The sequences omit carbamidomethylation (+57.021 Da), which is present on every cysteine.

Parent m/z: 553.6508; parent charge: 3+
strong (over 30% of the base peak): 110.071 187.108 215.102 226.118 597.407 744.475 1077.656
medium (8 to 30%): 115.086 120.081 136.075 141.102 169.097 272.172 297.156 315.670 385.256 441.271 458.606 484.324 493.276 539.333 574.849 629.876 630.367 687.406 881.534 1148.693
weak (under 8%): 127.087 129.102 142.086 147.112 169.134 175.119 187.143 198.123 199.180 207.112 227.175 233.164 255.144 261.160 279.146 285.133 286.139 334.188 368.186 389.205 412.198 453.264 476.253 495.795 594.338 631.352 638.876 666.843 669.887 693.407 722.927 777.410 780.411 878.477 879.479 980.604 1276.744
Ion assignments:
y1+ +R 175.119
y2+ +P 272.172
y3+ +I 385.256
y4+ +V 484.324
y5+ +L 597.407
y6+ +F 744.475
y7+ +H 881.534
y7++ 441.271
y8+ +V 980.604
y9+ +P 1077.656
y9++ 539.333
y10+ +A 1148.693
y10++ 574.849
y11+ +Q 1276.744
y11++ 638.876
y12++ +P 687.406
y12+++ 458.606
y13++ +A 722.927
b2+ +DV 215.102
b3+ +A 286.139
y2-NH3+ 255.144
y11-NH3++ 630.367
a2+ 187.108
int. AP-CO 141.102
int. AP 169.097
int. PQ-CO 198.123
int. PQ 226.118
int. FL-CO 233.164
int. FL 261.160
int. HF 285.133
int. APQ 297.156
int. PVH 334.188
int. PQAPV 493.276
int. PVHFL 594.338
int. PVHFLV 693.407
imm(H) 110.071
imm(F) 120.081
Putative peptide: DVAPQAPVHFLVIPR
P(correct): 99%
Mods: none
Formula: C78H123N21O19
Precursor mass error: +0.1 ppm
Backbone bonds with an ion: 13 of 14
Protein's organism: Mus musculus
Order taken from the database: D1-V2

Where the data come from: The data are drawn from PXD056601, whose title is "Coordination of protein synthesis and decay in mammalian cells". The material is from Mus musculus. Proteolysis was carried out with trypsin. The spectra come from Orbitrap Exploris 480, and fragmentation was by HCD.